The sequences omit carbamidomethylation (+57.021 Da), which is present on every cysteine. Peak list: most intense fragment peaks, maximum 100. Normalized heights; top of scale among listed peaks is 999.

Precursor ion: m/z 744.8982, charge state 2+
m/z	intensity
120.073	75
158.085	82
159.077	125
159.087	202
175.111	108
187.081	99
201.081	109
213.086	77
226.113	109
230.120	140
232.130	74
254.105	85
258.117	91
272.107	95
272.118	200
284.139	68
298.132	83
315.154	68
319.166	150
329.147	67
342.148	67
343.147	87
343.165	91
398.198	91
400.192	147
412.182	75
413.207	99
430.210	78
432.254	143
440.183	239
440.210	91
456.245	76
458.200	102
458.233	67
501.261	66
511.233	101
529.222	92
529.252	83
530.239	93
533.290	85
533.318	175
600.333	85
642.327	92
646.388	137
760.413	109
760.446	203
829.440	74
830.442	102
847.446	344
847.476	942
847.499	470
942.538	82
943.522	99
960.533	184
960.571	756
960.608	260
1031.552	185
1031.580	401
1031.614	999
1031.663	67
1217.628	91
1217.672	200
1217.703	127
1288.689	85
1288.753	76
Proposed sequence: EAAWAISNLTISGR (confidence 99%)
PTMs: none
Chemical formula: C65H105N19O21
Monoisotopic mass: 1487.7732 Da
Precursor error: +5.8 ppm
Intensity explained: 31%
Neutral mass: 1487.782 Da
Stretches of unproven order: E1-A2, L9-T10, S12-R14
Peak labels: y3 (319.166), y4 (432.254), b4 (458.200), b5-H2O (511.233), y11-H2O^2 (600.333), b6 (642.327), y6 (646.388), y7 (760.446), y8-H2O (829.440), y8-NH3 (830.442), y8 (847.476), y9-H2O (942.538), y9-NH3 (943.522), y9 (960.533), y10 (1031.580), y11 (1217.672), y12 (1288.689)

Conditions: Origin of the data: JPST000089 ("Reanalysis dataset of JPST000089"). The sample analysed here came from Homo sapiens. Recorded for this sample: strain: TIG-120; material: dermal fibroblast cells. The protease here was trypsin. The instrument was TripleTOF 5600.